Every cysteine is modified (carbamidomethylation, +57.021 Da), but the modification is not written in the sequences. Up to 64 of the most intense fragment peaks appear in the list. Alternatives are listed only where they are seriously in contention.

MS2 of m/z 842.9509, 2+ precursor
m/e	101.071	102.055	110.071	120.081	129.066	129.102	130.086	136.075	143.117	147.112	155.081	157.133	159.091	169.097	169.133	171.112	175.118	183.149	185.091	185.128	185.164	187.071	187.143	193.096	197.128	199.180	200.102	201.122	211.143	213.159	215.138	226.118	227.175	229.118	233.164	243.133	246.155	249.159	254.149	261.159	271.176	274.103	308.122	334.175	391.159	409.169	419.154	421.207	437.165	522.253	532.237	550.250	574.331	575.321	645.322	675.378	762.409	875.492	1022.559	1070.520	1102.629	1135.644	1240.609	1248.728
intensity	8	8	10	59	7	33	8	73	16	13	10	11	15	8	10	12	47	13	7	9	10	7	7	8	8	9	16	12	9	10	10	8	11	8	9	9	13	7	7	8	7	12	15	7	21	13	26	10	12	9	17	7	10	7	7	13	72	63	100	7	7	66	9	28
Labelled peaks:
* 175.118 = y1 +R
* 246.155 = y2 +A
* 574.331 = y5 +SQI
* 675.378 = y6 +T
* 762.409 = y7 +S
* 875.492 = y8 +L
* 1022.559 = y9 +F
* 1135.644 = y10 +L
* 1248.728 = y11 +L
* 274.103 = b3 +ESG
* 437.165 = b4 +Y
* 550.250 = b5 +L
* 419.154 = b4-H2O
* 532.237 = b5-H2O
* 645.322 = b6-H2O
* 102.055 = a1
* 409.169 = a4
* 522.253 = a5
* 157.133 = int(IA-CO)
* 185.128 = int(IA)
* 199.180 = int(LL-CO)
* 201.122 = int(LS)
* 227.175 = int(LL)
* 233.164 = int(LF-CO)
* 261.159 = int(LF)
* 308.122 = int(SGY)
* 334.175 = int(GYL)
* 421.207 = int(SGYL)
* 101.071 = immonium Q
* 120.081 = immonium F
* 136.075 = immonium Y
Potential peptides:
- ESGYLLFLSTSQIAR: 99%
PTMs: none | Molecular formula: C76H121N19O24 | Precursor mass error: +2.4 ppm | Share of listed intensity explained: 69% | Termini: one end was not made by the enzyme | Residues whose order the peaks leave open: E1-G3, S11-I13

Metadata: Sample conditions: organism: Homo sapiens; material: ancient dental calculus; protein fraction: insoluble (GuHCl). Proteolytic enzyme: trypsin.